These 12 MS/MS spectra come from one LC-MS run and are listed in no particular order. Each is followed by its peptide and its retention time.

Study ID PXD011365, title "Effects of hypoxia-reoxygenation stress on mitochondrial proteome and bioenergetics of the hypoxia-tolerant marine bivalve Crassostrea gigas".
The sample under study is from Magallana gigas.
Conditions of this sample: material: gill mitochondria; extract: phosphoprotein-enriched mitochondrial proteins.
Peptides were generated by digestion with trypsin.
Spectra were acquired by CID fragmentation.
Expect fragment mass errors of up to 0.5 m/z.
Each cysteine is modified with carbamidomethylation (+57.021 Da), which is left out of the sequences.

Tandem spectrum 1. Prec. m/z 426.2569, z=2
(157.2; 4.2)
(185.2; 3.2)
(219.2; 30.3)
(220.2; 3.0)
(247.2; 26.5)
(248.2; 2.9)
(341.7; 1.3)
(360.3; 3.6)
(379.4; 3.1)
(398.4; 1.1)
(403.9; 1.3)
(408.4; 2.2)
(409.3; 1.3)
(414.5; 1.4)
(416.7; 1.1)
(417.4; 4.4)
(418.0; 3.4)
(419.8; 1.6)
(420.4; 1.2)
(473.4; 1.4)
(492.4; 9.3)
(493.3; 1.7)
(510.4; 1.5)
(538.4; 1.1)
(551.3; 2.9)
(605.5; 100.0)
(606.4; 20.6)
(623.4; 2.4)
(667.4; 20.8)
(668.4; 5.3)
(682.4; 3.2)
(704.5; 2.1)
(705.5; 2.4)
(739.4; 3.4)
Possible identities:
1. FVILMTK, 99%
Explained peaks: 219.2 = a2+, 247.2 = b2+, 248.2 = y2+, 360.3 = b3+, 379.4 = y3+, 417.4 = precursor-H2O++, 473.4 = b4+, 492.4 = y4+, 493.3 = y4+ iso1, 605.5 = y5+, 606.4 = y5+ iso1, 704.5 = y6+, 705.5 = b6+
Recorded at 79.3 min

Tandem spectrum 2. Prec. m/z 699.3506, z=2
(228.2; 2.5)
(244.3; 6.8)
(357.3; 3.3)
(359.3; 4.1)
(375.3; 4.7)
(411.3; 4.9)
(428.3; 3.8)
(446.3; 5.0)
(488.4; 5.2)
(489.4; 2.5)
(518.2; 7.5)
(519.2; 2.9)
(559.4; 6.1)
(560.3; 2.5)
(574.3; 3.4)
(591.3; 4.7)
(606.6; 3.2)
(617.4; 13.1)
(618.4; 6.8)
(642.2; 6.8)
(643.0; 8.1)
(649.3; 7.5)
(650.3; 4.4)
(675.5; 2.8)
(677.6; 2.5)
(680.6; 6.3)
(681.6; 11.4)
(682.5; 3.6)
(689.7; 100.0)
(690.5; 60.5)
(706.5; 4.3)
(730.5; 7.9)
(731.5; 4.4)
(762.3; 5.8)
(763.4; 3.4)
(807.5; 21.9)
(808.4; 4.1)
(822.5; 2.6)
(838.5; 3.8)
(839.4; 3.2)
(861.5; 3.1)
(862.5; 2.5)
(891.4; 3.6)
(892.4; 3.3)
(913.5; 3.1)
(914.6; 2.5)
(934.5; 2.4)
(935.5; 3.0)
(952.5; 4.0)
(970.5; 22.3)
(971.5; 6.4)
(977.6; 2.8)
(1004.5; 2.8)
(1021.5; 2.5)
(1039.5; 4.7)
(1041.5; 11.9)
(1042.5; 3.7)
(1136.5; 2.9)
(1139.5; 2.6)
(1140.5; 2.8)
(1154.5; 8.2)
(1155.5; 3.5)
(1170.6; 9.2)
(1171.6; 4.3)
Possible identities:
1. LNEAYTFLSDPK, 99%
Explained peaks: 228.2 = b2+, 244.3 = y2+, 357.3 = b3+, 359.3 = y3+, 446.3 = y4+, 559.4 = y5+, 560.3 = y5+ iso1, 574.3 = b5-NH3+, 591.3 = b5+, 643.0 = y11++, 706.5 = y6+, 807.5 = y7+, 808.4 = y7+ iso1, 822.5 = b7-NH3+, 934.5 = b8-H2O+, 935.5 = b8-NH3+, 970.5 = y8+, 971.5 = y8+ iso1, 1021.5 = b9-H2O+, 1039.5 = b9+, 1041.5 = y9+, 1042.5 = y9+ iso1, 1136.5 = b10-H2O+, 1154.5 = b10+, 1155.5 = b10+ iso1, 1170.6 = y10+, 1171.6 = y10+ iso1
Recorded at 92.3 min

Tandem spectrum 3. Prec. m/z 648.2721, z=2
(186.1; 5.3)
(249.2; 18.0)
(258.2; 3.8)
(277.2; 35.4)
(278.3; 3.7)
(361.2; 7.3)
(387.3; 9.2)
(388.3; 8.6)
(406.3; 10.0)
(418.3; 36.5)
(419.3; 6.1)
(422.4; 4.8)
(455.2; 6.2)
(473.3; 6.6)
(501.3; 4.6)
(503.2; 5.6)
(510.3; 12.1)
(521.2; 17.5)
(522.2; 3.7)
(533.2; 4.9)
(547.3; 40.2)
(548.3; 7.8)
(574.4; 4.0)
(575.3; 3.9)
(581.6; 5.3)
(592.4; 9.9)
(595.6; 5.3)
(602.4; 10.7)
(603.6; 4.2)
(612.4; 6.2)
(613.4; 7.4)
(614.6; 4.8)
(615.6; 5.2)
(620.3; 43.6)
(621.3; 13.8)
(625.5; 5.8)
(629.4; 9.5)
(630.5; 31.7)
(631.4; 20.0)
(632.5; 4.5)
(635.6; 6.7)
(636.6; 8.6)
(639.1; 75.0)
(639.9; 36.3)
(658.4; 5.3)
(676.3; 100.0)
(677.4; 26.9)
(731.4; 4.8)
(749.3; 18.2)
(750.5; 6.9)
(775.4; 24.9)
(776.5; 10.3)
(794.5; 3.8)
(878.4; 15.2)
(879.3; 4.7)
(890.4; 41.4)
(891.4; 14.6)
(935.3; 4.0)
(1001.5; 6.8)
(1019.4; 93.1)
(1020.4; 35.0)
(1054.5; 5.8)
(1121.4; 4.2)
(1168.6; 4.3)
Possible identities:
1. FEEDVEEGGER, 99%
Explained peaks: 249.2 = a2+, 277.2 = b2+, 361.2 = y3+, 406.3 = b3+, 418.3 = y4+, 419.3 = y4+ iso1, 503.2 = b4-H2O+, 510.3 = y9++, 521.2 = b4+, 522.2 = b4+ iso1, 547.3 = y5+, 548.3 = y5+ iso1, 592.4 = a5+, 602.4 = b5-H2O+, 620.3 = b5+, 621.3 = b5+ iso1, 639.1 = precursor-H2O++, 658.4 = y6-H2O+, 676.3 = y6+, 677.4 = y6+ iso1, 731.4 = b6-H2O+, 749.3 = b6+, 750.5 = b6+ iso1, 775.4 = y7+, 776.5 = y7+ iso1, 878.4 = b7+, 879.3 = b7+ iso1, 890.4 = y8+, 891.4 = y8+ iso1, 935.3 = b8+, 1001.5 = y9-H2O+, 1019.4 = y9+, 1020.4 = y9+ iso1, 1121.4 = b10+
Recorded at 43.5 min

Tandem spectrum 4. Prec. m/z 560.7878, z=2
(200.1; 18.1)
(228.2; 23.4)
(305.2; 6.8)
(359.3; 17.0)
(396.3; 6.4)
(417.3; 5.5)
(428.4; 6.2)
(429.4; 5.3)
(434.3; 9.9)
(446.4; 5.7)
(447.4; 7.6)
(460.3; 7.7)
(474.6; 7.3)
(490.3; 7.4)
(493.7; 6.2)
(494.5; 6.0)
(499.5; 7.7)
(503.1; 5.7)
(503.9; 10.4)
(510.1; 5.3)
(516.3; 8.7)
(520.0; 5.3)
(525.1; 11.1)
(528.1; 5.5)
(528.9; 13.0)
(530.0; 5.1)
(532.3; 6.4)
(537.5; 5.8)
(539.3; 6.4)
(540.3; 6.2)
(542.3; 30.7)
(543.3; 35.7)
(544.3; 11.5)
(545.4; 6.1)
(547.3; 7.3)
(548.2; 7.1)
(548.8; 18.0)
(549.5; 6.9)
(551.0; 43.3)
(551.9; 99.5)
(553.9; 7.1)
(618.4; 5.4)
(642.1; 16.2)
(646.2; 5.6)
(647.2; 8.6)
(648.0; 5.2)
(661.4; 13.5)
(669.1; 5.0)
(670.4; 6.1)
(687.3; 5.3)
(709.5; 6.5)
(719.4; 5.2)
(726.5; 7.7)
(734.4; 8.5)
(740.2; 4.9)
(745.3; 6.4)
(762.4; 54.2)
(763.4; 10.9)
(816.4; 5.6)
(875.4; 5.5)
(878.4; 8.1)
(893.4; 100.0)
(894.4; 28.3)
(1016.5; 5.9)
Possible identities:
1. NLMTNIETGK, 99%
Explained peaks: 200.1 = a2+, 228.2 = b2+, 305.2 = y3+, 359.3 = b3+, 434.3 = y4+, 447.4 = y8++, 460.3 = b4+, 503.9 = y9++, 547.3 = y5+, 551.9 = precursor-H2O++, 661.4 = y6+, 670.4 = b6-NH3+, 687.3 = b6+, 762.4 = y7+, 763.4 = y7+ iso1, 816.4 = b7+, 875.4 = y8-H2O+, 893.4 = y8+, 894.4 = y8+ iso1
Recorded at 67.2 min

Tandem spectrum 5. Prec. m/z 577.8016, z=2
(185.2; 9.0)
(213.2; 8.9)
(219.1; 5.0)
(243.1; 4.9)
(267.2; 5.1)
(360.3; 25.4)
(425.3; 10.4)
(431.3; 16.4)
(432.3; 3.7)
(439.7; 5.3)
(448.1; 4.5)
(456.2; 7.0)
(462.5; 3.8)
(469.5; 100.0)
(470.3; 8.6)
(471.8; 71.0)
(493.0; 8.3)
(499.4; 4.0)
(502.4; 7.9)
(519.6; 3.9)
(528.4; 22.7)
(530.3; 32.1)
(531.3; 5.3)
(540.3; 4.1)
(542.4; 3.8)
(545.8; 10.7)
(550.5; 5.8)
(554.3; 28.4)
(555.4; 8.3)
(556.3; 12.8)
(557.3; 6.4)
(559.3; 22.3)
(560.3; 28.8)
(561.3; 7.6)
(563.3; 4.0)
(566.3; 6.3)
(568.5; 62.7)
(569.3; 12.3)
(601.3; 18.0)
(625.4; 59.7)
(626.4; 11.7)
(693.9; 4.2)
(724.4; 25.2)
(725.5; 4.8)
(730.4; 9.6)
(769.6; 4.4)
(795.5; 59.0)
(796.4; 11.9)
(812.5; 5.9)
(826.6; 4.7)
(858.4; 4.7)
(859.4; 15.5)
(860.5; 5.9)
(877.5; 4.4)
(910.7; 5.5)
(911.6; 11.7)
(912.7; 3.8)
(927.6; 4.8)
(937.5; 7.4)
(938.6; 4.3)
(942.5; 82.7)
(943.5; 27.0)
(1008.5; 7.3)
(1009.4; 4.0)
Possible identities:
1. VIM(ox)AVAEFMK, 99%
Explained peaks: 185.2 = a2+, 213.2 = b2+, 360.3 = b3+, 425.3 = y3+, 431.3 = b4+, 432.3 = b4+ iso1, 471.8 = y8++, 502.4 = a5+, 528.4 = y9++, 530.3 = b5+, 531.3 = b5+ iso1, 554.3 = y4+, 555.4 = y4+ iso1, 568.5 = precursor-H2O++, 601.3 = b6+, 625.4 = y5+, 626.4 = y5+ iso1, 724.4 = y6+, 725.5 = y6+ iso1, 730.4 = b7+, 795.5 = y7+, 796.4 = y7+ iso1, 859.4 = b8-H2O+, 860.5 = b8-H2O+ iso1, 877.5 = b8+, 942.5 = y8+, 943.5 = y8+ iso1, 1008.5 = b9+, 1009.4 = b9+ iso1
Recorded at 91.5 min

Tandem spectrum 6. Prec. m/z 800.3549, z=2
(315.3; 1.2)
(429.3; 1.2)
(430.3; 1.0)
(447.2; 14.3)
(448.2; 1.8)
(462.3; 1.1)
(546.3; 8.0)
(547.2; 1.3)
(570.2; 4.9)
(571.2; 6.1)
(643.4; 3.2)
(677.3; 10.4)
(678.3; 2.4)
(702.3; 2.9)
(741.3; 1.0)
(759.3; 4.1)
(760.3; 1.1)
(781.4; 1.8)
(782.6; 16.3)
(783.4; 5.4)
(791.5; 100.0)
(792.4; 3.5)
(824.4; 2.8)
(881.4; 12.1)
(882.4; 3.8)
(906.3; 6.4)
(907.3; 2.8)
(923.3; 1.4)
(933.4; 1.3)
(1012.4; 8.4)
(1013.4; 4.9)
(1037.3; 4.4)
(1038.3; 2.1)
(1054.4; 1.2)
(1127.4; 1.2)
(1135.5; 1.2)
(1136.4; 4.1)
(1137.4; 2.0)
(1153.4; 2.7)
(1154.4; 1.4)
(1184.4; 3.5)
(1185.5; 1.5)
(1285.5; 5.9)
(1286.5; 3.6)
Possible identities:
1. QWTGDMGFMVGTNR, 99%
Explained peaks: 447.2 = y4+, 448.2 = y4+ iso1, 546.3 = y5+, 547.2 = y5+ iso1, 570.2 = b5-H2O+, 571.2 = b5-NH3+, 643.4 = y12++, 677.3 = y6+, 678.3 = y6+ iso1, 702.3 = b6-NH3+, 759.3 = b7-NH3+, 760.3 = b7-NH3+ iso1, 791.5 = precursor-H2O++, 824.4 = y7+, 881.4 = y8+, 882.4 = y8+ iso1, 906.3 = b8-NH3+, 907.3 = b8-NH3+ iso1, 923.3 = b8+, 1012.4 = y9+, 1013.4 = y9+ iso1, 1037.3 = b9-NH3+, 1038.3 = b9-NH3+ iso1, 1054.4 = b9+, 1135.5 = b10-H2O+, 1136.4 = b10-NH3+, 1137.4 = b10-NH3+ iso1, 1153.4 = b10+, 1154.4 = b10+ iso1, 1184.4 = y11+, 1185.5 = y11+ iso1, 1285.5 = y12+, 1286.5 = y12+ iso1
Recorded at 106.7 min

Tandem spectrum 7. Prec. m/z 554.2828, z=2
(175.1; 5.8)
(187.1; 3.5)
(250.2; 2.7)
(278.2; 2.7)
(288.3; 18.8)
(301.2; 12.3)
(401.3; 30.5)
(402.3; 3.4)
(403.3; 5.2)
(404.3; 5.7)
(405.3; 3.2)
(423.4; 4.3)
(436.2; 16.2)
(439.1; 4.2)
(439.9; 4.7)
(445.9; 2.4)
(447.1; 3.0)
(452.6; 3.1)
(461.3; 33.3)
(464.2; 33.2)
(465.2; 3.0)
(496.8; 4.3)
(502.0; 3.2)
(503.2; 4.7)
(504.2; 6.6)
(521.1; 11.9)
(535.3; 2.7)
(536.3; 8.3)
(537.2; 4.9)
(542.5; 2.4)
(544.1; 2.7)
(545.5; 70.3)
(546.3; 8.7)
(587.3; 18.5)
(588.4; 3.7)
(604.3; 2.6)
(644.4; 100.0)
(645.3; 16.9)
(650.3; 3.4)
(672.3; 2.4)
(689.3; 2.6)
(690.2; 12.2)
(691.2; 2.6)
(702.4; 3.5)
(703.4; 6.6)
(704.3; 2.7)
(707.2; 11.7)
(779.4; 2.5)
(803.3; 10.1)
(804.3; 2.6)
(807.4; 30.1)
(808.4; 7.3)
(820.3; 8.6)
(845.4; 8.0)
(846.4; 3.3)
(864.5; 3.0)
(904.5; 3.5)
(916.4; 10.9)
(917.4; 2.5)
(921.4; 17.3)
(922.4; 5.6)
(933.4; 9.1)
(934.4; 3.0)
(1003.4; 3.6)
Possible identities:
1. DANYGWIIR, 99%
Explained peaks: 175.1 = y1+, 187.1 = b2+, 288.3 = y2+, 301.2 = b3+, 401.3 = y3+, 402.3 = y3+ iso1, 404.3 = y6++, 436.2 = a4+, 447.1 = b4-NH3+, 461.3 = y7++, 464.2 = b4+, 465.2 = b4+ iso1, 496.8 = y8++, 503.2 = b5-H2O+, 504.2 = b5-NH3+, 521.1 = b5+, 545.5 = precursor-H2O++, 587.3 = y4+, 588.4 = y4+ iso1, 644.4 = y5+, 645.3 = y5+ iso1, 689.3 = b6-H2O+, 690.2 = b6-NH3+, 691.2 = b6-NH3+ iso1, 707.2 = b6+, 803.3 = b7-NH3+, 804.3 = b7-NH3+ iso1, 807.4 = y6+, 808.4 = y6+ iso1, 820.3 = b7+, 904.5 = y7-NH3+, 916.4 = b8-NH3+, 917.4 = b8-NH3+ iso1, 921.4 = y7+, 922.4 = y7+ iso1, 933.4 = b8+, 934.4 = b8+ iso1
Recorded at 105.0 min

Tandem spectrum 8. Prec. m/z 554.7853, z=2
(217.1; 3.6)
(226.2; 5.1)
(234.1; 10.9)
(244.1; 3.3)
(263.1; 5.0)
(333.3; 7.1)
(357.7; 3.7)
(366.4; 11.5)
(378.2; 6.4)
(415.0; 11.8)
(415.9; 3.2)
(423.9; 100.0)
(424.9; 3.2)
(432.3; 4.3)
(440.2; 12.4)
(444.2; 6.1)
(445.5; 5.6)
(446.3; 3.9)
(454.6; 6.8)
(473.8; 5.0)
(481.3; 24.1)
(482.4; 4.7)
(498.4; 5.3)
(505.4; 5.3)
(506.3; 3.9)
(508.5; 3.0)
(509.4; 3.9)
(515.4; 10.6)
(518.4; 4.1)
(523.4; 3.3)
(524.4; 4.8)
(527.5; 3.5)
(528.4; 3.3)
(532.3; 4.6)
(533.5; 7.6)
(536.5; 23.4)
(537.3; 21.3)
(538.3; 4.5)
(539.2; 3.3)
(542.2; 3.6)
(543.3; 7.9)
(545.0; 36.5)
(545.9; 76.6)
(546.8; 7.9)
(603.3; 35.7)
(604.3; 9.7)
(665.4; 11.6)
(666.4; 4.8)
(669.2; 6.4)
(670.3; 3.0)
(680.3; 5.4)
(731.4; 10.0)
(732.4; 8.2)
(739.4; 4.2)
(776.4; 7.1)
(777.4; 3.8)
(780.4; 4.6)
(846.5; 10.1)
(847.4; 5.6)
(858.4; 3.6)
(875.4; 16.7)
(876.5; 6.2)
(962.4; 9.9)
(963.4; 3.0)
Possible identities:
1. FDDKGNVVSK, 99%
Explained peaks: 217.1 = y2-NH3+, 234.1 = y2+, 263.1 = b2+, 333.3 = y3+, 366.4 = y7++, 378.2 = b3+, 423.9 = y8++, 432.3 = y4+, 481.3 = y9++, 545.9 = precursor-H2O++, 603.3 = y6+, 604.3 = y6+ iso1, 731.4 = y7+, 776.4 = b7+, 777.4 = b7+ iso1, 846.5 = y8+, 858.4 = b8-NH3+, 875.4 = b8+, 876.5 = b8+ iso1, 962.4 = b9+, 963.4 = b9+ iso1
Recorded at 22.2 min

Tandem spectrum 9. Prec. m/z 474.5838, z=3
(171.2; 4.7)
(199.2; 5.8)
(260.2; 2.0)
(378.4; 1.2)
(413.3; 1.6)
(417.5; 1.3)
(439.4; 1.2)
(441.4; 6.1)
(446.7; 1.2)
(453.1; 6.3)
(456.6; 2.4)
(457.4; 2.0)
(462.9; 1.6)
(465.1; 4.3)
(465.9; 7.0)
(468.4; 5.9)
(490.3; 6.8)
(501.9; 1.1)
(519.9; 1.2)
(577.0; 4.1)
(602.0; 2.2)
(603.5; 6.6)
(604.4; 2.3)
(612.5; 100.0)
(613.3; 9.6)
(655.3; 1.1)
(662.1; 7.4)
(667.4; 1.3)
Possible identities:
1. VVANNKESYELR, 99%
Explained peaks: 171.2 = a2+, 199.2 = b2+, 577.0 = y9++, 603.5 = y10-H2O++, 612.5 = y10++, 662.1 = y11++
Recorded at 29.9 min

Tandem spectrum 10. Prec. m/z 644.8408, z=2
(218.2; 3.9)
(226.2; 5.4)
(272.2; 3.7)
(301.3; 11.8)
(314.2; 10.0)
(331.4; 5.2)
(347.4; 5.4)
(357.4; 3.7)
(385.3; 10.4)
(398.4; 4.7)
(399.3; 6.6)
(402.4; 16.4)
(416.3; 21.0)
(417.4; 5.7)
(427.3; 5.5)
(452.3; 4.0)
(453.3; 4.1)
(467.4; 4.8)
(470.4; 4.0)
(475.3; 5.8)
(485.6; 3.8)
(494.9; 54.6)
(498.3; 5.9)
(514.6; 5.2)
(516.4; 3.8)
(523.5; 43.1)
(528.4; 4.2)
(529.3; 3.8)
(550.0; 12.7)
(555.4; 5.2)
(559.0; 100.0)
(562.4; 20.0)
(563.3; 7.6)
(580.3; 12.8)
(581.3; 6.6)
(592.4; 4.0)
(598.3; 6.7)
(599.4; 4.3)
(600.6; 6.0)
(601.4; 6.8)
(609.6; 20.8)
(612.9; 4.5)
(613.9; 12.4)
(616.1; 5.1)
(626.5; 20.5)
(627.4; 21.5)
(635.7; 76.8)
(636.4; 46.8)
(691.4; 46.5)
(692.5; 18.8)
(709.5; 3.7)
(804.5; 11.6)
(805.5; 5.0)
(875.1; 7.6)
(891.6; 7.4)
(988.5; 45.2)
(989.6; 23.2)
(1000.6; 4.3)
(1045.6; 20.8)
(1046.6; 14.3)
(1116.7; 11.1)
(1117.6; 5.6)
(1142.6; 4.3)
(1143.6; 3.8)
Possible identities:
1. ATAGPSIESQTVK, 99%
Explained peaks: 226.2 = b3-H2O+, 301.3 = b4+, 347.4 = y3+, 398.4 = b5+, 467.4 = b6-H2O+, 475.3 = y4+, 494.9 = y9++, 523.5 = y10++, 550.0 = y11-H2O++, 559.0 = y11++, 562.4 = y5+, 563.3 = y5+ iso1, 580.3 = b7-H2O+, 598.3 = b7+, 609.6 = y12++, 635.7 = precursor-H2O++, 691.4 = y6+, 692.5 = y6+ iso1, 709.5 = b8-H2O+, 804.5 = y7+, 805.5 = y7+ iso1, 891.6 = y8+, 988.5 = y9+, 989.6 = y9+ iso1, 1045.6 = y10+, 1046.6 = y10+ iso1, 1116.7 = y11+, 1117.6 = y11+ iso1, 1142.6 = b12+, 1143.6 = b12+ iso1
Recorded at 34.1 min

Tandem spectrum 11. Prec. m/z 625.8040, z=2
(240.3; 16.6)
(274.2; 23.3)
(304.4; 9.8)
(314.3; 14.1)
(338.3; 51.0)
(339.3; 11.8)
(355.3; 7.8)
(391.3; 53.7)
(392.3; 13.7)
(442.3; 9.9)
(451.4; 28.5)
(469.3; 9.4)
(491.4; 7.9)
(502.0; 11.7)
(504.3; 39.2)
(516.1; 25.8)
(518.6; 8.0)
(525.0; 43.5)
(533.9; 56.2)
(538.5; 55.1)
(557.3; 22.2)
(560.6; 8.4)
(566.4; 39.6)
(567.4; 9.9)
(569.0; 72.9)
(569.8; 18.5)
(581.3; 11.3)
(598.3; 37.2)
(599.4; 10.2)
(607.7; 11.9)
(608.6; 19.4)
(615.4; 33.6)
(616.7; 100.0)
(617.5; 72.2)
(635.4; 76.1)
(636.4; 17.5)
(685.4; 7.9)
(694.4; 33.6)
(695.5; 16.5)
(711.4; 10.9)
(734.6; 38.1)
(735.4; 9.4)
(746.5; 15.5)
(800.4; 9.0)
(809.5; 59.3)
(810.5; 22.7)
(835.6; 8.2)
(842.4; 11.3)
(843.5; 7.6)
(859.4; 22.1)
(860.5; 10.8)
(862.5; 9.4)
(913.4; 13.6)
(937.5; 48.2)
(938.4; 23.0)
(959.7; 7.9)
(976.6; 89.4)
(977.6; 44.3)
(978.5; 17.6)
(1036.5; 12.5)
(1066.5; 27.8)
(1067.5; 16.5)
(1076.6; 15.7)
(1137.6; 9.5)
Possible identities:
1. LAEQDQDLYR, 99%
Explained peaks: 314.3 = b3+, 338.3 = y2+, 442.3 = b4+, 451.4 = y3+, 469.3 = y7++, 533.9 = y8++, 557.3 = b5+, 566.4 = y4+, 567.4 = y4+ iso1, 616.7 = precursor-H2O++, 685.4 = b6+, 694.4 = y5+, 695.5 = y5+ iso1, 800.4 = b7+, 809.5 = y6+, 810.5 = y6+ iso1, 913.4 = b8+, 937.5 = y7+, 938.4 = y7+ iso1, 1066.5 = y8+, 1067.5 = y8+ iso1, 1076.6 = b9+, 1137.6 = y9+
Recorded at 49.4 min

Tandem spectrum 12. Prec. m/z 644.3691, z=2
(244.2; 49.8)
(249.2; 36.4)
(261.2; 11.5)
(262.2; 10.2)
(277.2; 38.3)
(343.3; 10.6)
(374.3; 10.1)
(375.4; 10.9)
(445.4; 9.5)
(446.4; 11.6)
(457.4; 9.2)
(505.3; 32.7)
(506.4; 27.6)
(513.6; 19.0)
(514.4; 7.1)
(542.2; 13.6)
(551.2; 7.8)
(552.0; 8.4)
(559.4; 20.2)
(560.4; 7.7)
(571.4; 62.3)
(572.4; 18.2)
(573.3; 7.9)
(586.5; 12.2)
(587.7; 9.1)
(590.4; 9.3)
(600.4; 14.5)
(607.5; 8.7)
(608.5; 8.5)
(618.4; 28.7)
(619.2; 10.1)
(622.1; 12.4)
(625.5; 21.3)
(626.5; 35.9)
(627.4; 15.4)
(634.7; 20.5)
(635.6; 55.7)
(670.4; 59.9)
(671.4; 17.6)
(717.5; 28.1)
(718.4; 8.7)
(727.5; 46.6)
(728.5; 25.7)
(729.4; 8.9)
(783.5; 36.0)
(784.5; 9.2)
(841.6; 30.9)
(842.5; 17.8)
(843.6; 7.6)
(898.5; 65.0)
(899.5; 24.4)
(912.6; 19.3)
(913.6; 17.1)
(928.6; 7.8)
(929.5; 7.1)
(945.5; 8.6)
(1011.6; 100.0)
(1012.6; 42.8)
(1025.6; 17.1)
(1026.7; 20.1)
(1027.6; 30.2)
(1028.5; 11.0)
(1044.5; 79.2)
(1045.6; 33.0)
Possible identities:
1. YLLDLVNNVPK, 99%
Explained peaks: 244.2 = y2+, 249.2 = a2+, 277.2 = b2+, 343.3 = y3+, 457.4 = y4+, 505.3 = b4+, 571.4 = y5+, 572.4 = y5+ iso1, 590.4 = a5+, 600.4 = b5-H2O+, 618.4 = b5+, 619.2 = b5+ iso1, 635.6 = precursor-H2O++, 670.4 = y6+, 671.4 = y6+ iso1, 717.5 = b6+, 718.4 = b6+ iso1, 783.5 = y7+, 784.5 = y7+ iso1, 898.5 = y8+, 899.5 = y8+ iso1, 928.6 = b8-NH3+, 945.5 = b8+, 1011.6 = y9+, 1012.6 = y9+ iso1, 1026.7 = b9-H2O+, 1027.6 = b9-NH3+, 1028.5 = b9-NH3+ iso1, 1044.5 = b9+, 1045.6 = b9+ iso1
Recorded at 119.3 min